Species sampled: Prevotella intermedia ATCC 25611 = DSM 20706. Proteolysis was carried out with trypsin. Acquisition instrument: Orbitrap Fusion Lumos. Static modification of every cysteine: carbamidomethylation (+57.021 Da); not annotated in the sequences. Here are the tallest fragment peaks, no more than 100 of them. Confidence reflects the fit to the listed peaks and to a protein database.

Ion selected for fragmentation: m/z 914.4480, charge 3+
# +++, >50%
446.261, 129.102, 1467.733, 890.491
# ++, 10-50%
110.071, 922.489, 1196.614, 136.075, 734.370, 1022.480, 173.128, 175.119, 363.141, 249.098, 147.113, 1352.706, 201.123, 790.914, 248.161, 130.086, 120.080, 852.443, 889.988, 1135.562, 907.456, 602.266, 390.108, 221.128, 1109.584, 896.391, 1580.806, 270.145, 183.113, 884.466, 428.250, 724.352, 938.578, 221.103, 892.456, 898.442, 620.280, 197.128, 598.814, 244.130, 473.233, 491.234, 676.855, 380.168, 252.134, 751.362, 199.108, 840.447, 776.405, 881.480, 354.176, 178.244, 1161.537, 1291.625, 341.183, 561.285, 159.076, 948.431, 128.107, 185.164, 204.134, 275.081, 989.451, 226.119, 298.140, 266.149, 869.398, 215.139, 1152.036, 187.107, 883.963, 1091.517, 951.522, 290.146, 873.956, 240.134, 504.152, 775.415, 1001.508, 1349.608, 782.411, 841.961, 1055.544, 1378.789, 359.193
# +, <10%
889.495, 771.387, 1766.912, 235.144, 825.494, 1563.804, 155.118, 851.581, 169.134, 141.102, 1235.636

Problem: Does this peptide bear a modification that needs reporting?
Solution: The answer is no.

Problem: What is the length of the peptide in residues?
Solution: Length: 26 residues.

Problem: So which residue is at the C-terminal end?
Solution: Lysine, written K.

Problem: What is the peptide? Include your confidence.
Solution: VTSANCNDLSVIDGVSGTVKYDPTTK, 99%

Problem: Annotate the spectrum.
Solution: 129.102 y(1)-H2O, 130.086 y(1)-NH3, 136.075 immonium Y, 147.113 y(1), 159.076 int. SA, 173.128 a(2), 183.113 b(2)-H2O, 187.107 int. SV, 199.108 int. PT, 201.123 b(2), 226.119 int. GVS-H2O, 244.130 int. GVS, 248.161 y(2), 270.145 b(3)-H2O, 275.081 int. NC, 341.183 b(4)-H2O, 359.193 b(4), 390.108 int. CND, 428.250 y(4)-H2O, 446.261 y(4), 473.233 b(5), 504.152 int. NCND, 561.285 y(5), 598.814 y(11) 2+, 676.855 y(13) 2+, 724.352 y(6), 734.370 y(14) 2+, 790.914 y(15) 2+, 840.447 y(16) 2+, 852.443 y(7), 883.963 y(17) 2+, 884.466 y(17) 2+ M+1, 951.522 y(8), 1109.584 y(10), 1196.614 y(11), 1352.706 y(13), 1467.733 y(14), 1563.804 y(15)-NH3, 1580.806 y(15), 1766.912 y(17)